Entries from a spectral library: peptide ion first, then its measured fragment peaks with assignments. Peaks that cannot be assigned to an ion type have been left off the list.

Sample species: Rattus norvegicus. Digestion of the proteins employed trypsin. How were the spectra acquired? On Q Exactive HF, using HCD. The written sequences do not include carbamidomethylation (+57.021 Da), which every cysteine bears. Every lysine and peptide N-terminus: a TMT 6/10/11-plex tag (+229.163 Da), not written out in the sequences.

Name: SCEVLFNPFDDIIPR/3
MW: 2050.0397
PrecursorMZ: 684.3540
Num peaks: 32
120.081 100 imm. F
175.119 8 y1+
183.149 12 internal-IP-CO
211.144 11 internal-IP
217.134 14 internal-PF-CO
230.171 22 whole tag
245.129 7 internal-PF
255.146 8 y2-NH3+
262.119 11 internal-FN
272.172 30 y2+
360.155 6 internal-PFD
385.257 10 y3+
439.256 24 internal-DIIP
475.182 11 internal-PFDD
477.232 5 b2+
486.762 20 y8++
498.341 23 y4+
588.267 5 b3-H2O+
606.277 52 b3+
677.354 10 a4+
705.344 92 b4+
728.394 32 y6+
779.406 9 y13-NH3++
790.433 6 a5+
818.429 87 b5+
875.465 25 y7+
965.497 25 b6+
972.516 66 y8+
1079.540 19 b7+
1086.563 15 y9+
1233.621 6 y10+
1234.623 6 y10+ isotope
Reliability: 0.99

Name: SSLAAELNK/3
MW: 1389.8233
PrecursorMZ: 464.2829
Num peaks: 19
102.056 35 imm. E
173.093 4 internal-AE-CO
201.087 12 internal-AE
230.171 50 whole tag
317.202 5 b1+
376.277 76 y1+
404.234 12 b2+
489.320 10 a3+
490.319 100 y2+
517.320 37 b3+
560.363 4 a4+
588.356 73 b4+
603.406 29 y3+
631.404 4 a5+
659.394 53 b5+
714.442 6 y4-H2O+
732.451 6 y4+
760.443 10 a6+
788.437 55 b6+
Reliability: 0.99

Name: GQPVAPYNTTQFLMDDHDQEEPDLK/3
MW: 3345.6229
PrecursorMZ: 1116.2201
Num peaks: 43
110.072 11 imm. H
230.170 23 whole tag
287.193 11 b1+
376.276 35 y1+
387.255 13 a2+
415.251 69 b2+
489.360 72 y2+
583.379 8 a4+
611.372 43 b4+
654.417 9 a5+
670.340 28 y9++
682.410 100 b5+
701.441 94 y4+
727.855 16 y10++
785.363 9 y11++
830.485 28 y5+
850.889 12 y12++
942.519 11 b7+
959.529 19 y6+
980.962 8 y14++
1056.574 12 b8+
1070.560 12 y7-NH3+
1073.019 8 b17++
1087.583 23 y7+
1110.211 25 parent-H2O+++
1130.531 23 b18++
1157.618 9 b9+
1194.579 9 b19++
1202.617 27 y8+
1258.677 8 b10+
1259.085 8 b20++
1259.586 16 b20++ isotope
1323.612 19 b21++
1333.132 16 y20++
1339.671 11 y9+
1368.646 9 y21++
1386.740 10 b11+
1454.687 9 y10+
1466.687 13 y23++
1533.799 8 b12+
1569.727 13 y11+
1646.889 8 b13+
1700.773 11 y12+
Reliability: 0.99

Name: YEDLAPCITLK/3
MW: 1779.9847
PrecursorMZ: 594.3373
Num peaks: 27
102.056 5 imm. E
133.044 4 imm. C(cam)
136.076 7 imm. Y
187.145 7 internal-IT-CO
215.139 4 internal-IT
230.096 30 internal-PC-CO
230.170 24 whole tag
246.127 6 internal-CI-CO
258.091 54 internal-PC
274.121 3 internal-CI
371.175 11 internal-PCI
376.276 85 y1+
393.235 5 b1+
472.224 6 internal-PCIT
480.791 15 y6++
489.360 47 y2+
522.279 4 b2+
590.408 83 y3+
637.304 66 b3+
703.493 37 y4+
722.395 5 a4+
750.388 62 b4+
793.432 15 a5+
821.426 100 b5+
863.525 14 y5+
960.576 13 y6+
1078.512 8 b7+
Reliability: 0.99